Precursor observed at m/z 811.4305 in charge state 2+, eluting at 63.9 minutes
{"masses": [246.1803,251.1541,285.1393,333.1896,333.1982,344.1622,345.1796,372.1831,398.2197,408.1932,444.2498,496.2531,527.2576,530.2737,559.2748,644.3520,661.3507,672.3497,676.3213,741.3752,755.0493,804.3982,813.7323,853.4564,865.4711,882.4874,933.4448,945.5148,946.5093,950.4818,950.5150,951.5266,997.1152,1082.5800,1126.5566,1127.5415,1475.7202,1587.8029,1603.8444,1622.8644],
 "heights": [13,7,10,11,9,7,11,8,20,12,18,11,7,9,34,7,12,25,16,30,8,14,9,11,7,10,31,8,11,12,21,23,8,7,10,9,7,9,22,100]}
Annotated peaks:
* 333.1896 = y2 +WK
* 496.2531 = y3 +Y
* 853.4564 = y6 +LPF
* 950.5150 = y7 +P
* 345.1796 = b3 +KTD
* 444.2498 = b4 +V
* 559.2748 = b5 +D
* 672.3497 = b6 +I
* 882.4874 = b8 +PL
* 865.4711 = b8-NH3
* 408.1932 = int(PFY)
* 951.5266 = y7+i
Possible peptides: {"KTDVDIPLPFYWK": "high, 99%"}
Modified residues: none
Chemical formula: C80H116N16O20
Theoretical neutral mass: 1620.8552 Da
Precursor error: -5.4 ppm
Matched intensity: 32%
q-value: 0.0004
Order not shown by the fragments: K1-D3, P9-F10, W12-K13

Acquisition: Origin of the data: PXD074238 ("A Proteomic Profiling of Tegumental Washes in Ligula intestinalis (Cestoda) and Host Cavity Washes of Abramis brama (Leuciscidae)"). Sample conditions: extract: PBS wash with protease inhibitors. enzyme=trypsin. Spectrometer: timsTOF Pro.